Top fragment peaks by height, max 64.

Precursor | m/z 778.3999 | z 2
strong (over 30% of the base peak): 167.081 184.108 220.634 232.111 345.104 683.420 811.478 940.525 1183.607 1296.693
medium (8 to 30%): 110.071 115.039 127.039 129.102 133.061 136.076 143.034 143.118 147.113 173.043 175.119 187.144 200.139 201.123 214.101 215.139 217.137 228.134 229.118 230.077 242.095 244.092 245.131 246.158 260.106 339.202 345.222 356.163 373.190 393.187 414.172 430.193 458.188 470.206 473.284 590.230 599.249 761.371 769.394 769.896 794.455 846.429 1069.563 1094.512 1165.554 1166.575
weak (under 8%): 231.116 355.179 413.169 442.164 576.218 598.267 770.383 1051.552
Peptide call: QMLNEEQPLQVAR - firm, 99%
PTMs: none
Calculated mass: 1554.7824 Da
Precursor error: +1.8 ppm
Cleavages seen: 10 of 12
Taxon: Plasmodium falciparum
Interpreted peaks:
- y1, 175.119
- int(LN-CO), 200.139
- int(ML-CO), 217.137
- int(LN), 228.134
- a2, 232.111
- b2-H2O, 242.095
- int(NE), 244.092
- int(ML), 245.131
- y2, 246.158
- b2, 260.106
- int(QPL), 339.202
- y3, 345.222
- b3-H2O, 355.179
- b3-NH3, 356.163
- b3, 373.190
- b4-NH3, 470.206
- y4, 473.284
- b5-H2O, 598.267
- b5-NH3, 599.249
- y6, 683.420
- precursor-H2O++, 769.394
- precursor-H2O++ isotope, 769.896
- y7-NH3, 794.455
- y7, 811.478
- y8, 940.525
- y9-H2O, 1051.552
- y9, 1069.563
- y10-NH3, 1166.575
- y10, 1183.607
- y11, 1296.693

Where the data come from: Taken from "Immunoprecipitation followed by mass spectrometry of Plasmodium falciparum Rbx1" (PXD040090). Species of origin: Plasmodium falciparum 3D7. Sample details: treatment: Myc-Trap immunoprecipitation; extract: anti-Myc immunoprecipitate eluate. The peptides result from digestion with trypsin. Fragmentation was carried out by HCD, with Q Exactive HF as the instrument.